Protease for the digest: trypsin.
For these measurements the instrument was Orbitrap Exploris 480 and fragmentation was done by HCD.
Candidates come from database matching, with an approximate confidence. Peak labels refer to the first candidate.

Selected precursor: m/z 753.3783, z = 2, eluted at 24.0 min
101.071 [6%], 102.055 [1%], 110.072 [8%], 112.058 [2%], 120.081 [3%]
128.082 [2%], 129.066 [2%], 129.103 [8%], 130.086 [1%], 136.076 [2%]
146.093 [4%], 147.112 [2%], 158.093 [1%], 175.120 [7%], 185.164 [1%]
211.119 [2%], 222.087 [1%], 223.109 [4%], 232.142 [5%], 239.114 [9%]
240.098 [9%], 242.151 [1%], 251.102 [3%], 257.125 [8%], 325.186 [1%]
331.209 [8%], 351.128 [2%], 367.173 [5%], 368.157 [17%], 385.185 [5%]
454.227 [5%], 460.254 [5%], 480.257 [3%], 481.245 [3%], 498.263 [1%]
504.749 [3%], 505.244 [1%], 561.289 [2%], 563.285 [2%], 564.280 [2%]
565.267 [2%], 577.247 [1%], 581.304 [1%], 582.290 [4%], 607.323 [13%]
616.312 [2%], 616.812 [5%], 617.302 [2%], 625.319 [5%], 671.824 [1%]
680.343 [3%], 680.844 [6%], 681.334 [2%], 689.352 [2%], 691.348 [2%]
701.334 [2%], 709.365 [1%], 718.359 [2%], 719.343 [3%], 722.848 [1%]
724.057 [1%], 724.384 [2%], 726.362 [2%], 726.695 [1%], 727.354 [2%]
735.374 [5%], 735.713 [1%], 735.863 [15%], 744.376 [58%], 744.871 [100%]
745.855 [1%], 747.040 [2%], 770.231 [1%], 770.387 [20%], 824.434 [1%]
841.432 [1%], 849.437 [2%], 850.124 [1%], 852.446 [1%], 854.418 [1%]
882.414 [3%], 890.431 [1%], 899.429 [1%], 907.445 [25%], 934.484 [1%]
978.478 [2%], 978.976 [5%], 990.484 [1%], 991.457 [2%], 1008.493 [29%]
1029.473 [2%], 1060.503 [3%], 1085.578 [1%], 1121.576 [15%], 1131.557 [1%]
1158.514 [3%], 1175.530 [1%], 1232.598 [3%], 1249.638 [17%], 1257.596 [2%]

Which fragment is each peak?
a1 at 101.071 | immonium E at 102.055 | immonium H at 110.072 | immonium F at 120.081 | immonium Y at 136.076 | y1-NH3 at 158.093 | y1 at 175.120 | y2 at 232.142 | b2-H2O at 239.114 | b2-NH3 at 240.098 | internal QL at 242.151 | b2 at 257.125 | y3 at 331.209 | b3-H2O at 367.173 | b3-NH3 at 368.157 | b3 at 385.185 | y7++ at 454.227 | y4 at 460.254 | b4-H2O at 480.257 | b4-NH3 at 481.245 | b4 at 498.263 | y8++ at 504.749 | y9++ at 561.289 | b5-H2O at 581.304 | b5-NH3 at 582.290 | y5 at 607.323 | y10-H2O++ at 616.312 | y10-NH3++ at 616.812 | y10++ at 625.319 | y11-H2O++ at 680.343 | y11-NH3++ at 680.844 | y11++ at 689.352 | b6-H2O at 718.359 | b6-NH3 at 719.343 | p-H2O++ at 744.376 | p-NH3++ at 744.871 | y6 at 770.387 | b7-NH3 at 882.414 | b7 at 899.429 | y7 at 907.445 | y8-H2O at 990.484 | y8-NH3 at 991.457 | y8 at 1008.493 | b8-NH3 at 1029.473 | y9 at 1121.576 | b9-NH3 at 1158.514 | y10-NH3 at 1232.598 | y10 at 1249.638 | b10-NH3 at 1257.596

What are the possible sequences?
QQQLTHYFEVGR, 0.99

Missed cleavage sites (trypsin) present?
None present.

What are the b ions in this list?
b2, b3, b4 and b7.

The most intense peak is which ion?
mz=744.871; ion=p-NH3++; description=the whole peptide after loss of ammonia

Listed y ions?
y1, y2, y3, y4, y5, y6, y7, y8, y9, y10 and y11.